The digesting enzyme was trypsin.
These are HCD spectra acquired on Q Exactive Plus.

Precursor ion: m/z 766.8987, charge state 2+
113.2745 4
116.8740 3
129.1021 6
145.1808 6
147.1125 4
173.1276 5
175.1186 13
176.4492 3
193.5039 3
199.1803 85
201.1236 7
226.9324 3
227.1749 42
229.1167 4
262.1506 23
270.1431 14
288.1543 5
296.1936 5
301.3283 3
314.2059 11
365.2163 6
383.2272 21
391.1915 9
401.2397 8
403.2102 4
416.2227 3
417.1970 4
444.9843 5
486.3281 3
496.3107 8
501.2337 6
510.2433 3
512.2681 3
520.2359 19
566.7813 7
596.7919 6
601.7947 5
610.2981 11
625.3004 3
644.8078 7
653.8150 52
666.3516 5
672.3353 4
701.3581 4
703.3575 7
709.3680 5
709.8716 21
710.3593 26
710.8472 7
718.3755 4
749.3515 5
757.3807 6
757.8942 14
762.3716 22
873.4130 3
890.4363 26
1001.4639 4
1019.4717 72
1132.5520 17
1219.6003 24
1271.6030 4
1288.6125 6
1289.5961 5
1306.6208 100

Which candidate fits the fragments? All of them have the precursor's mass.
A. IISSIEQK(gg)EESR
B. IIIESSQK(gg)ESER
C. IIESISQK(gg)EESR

Which one? A, IISSIEQK(gg)EESR.

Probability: 0.99
Fragment annotation: 173.1276 (IS-28 internal) | 175.1186 (y1) | 199.1803 (a2) | 201.1236 (IS internal) | 227.1749 (b2) | 262.1506 (y2) | 270.1431 (ISS-18 internal) | 288.1543 (ISS internal) | 296.1936 (b3-18) | 314.2059 (b3) | 383.2272 (b4-18) | 391.1915 (y3) | 401.2397 (b4) | 417.1970 (SSIE internal) | 496.3107 (b5-18) | 501.2337 (y7-18^2) | 510.2433 (y7^2) | 520.2359 (y4) | 566.7813 (y8^2) | 610.2981 (y9^2) | 644.8078 (y10-18^2) | 653.8150 (y10^2) | 701.3581 (y11-18^2) | 710.3593 (y11^2) | 757.8942 (parent-18^2) | 762.3716 (y5) | 873.4130 (y6-17) | 890.4363 (y6) | 1001.4639 (y7-18) | 1019.4717 (y7) | 1132.5520 (y8) | 1219.6003 (y9) | 1288.6125 (y10-18) | 1289.5961 (y10-17) | 1306.6208 (y10)